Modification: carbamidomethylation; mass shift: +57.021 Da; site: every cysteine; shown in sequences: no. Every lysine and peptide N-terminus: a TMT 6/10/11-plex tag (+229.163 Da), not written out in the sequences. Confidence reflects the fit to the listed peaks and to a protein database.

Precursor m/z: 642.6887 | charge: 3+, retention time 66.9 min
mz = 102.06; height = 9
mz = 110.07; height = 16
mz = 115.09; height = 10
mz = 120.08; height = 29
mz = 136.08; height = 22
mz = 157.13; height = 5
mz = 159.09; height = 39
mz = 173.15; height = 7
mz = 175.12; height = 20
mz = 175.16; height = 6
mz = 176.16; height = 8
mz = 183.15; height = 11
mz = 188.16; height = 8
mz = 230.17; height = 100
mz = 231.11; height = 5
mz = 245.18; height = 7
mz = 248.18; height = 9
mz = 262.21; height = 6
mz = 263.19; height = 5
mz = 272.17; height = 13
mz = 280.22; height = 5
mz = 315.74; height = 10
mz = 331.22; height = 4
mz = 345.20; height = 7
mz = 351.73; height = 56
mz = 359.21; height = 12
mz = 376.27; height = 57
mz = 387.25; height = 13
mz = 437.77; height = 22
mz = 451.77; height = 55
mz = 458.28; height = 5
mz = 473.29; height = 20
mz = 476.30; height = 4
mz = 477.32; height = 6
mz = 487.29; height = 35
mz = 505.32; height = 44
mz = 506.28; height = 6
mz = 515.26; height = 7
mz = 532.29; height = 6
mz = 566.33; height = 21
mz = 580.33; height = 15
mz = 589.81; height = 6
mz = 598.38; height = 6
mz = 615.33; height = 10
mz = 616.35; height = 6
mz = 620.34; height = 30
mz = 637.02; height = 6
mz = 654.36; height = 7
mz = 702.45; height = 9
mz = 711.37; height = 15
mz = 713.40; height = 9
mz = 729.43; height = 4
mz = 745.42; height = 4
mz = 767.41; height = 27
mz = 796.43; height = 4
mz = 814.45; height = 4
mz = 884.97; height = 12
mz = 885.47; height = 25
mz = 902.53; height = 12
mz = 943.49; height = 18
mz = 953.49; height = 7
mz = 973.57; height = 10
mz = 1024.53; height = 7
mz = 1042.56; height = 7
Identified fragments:
immonium E	102.06
immonium F	120.08
immonium W	159.09
tag ion	230.17
b2++	351.73
y1	376.27
b3++	387.25
b4++	451.77
b5++	487.29
y2	505.32
b6++	580.33
y3	620.34
b2	702.45
b8++	711.37
y4	767.41
b4	902.53
y5	953.49
b5	973.57
y6	1024.53
Peptide: KDAEAWFN[+0.9840]EK - confident
Modifications: deamidation on N8 | Explained intensity: 58% | Bond coverage: 8 of 9 | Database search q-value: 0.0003 | Order taken from the database: K1-D2

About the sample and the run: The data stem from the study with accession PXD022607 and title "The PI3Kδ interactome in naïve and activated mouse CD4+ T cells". Origin (species): Mus musculus. Experimental condition: material: CD4+ T cell blasts; extract: streptavidin affinity purification; mixed: p110δ-AviTag vs control pull-down, unstimulated vs TCR-stimulated. The proteins were cleaved with trypsin. MS/MS on Q Exactive Plus, fragmentation by HCD.